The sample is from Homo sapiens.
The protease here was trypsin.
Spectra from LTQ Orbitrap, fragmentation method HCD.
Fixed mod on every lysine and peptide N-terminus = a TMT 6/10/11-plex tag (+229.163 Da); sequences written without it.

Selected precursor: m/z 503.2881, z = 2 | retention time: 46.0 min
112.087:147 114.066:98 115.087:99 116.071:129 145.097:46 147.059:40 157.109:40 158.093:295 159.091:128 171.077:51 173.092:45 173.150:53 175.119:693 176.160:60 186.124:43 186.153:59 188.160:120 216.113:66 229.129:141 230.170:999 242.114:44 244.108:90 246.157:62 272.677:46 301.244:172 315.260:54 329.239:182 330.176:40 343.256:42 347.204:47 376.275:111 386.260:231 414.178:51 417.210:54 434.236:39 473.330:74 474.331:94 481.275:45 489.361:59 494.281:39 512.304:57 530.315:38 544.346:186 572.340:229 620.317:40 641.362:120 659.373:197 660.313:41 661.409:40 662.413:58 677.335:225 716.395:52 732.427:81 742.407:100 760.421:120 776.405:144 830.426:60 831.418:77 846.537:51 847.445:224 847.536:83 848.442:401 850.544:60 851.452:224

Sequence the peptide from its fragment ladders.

Neutral precursor mass: 1004.562 Da, from m/z 503.2881 at charge 2+.

For the y series, read from the C-terminus and start from water plus a proton (19.018):
y1 175.119: +156.101 = R
y2 246.157: +71.038 = A
y3 347.204: +101.047 = T
y4 434.236: +87.032 = S
y5 620.317: +186.081 = W
y6 677.335: +57.018 = G
Subtracting the last y ion from MH+: 328.23 = V with the terminal +229.16

b ions read from the N-terminal end; the starting point is a proton (1.007):
b1 329.239: +328.232 = V with the terminal +229.16
b2 386.260: +57.021 = G
b3 572.340: +186.080 = W
b4 659.373: +87.033 = S
b5 760.421: +101.048 = T
Final b -> MH+ less water: 227.14 = possibly A + R, or L/I + N, or Q + V (order not shown)

The matched sequence, VGWSTAR, has a theoretical mass of 1004.561 Da.

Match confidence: 0.99
Ions assigned: {"imm. R-NH3": 112.087, "internal TA-CO": 145.097, "y1-H2O": 157.109, "y1-NH3": 158.093, "imm. W": 159.091, "internal TA": 173.092, "y1": 175.119, "internal GW-CO": 216.113, "y2-NH3": 229.129, "intact tag": 230.170, "internal GW": 244.108, "y2": 246.157, "a1": 301.244, "b1": 329.239, "y3-NH3": 330.176, "y3": 347.204, "b2": 386.260, "y4-NH3": 417.210, "y4": 434.236, "p-H2O++": 494.281, "a3": 544.346, "b3": 572.340, "y5": 620.317, "b4-H2O": 641.362, "b4": 659.373, "y6-NH3": 660.313, "y6": 677.335, "a5": 732.427, "b5-H2O": 742.407, "b5": 760.421}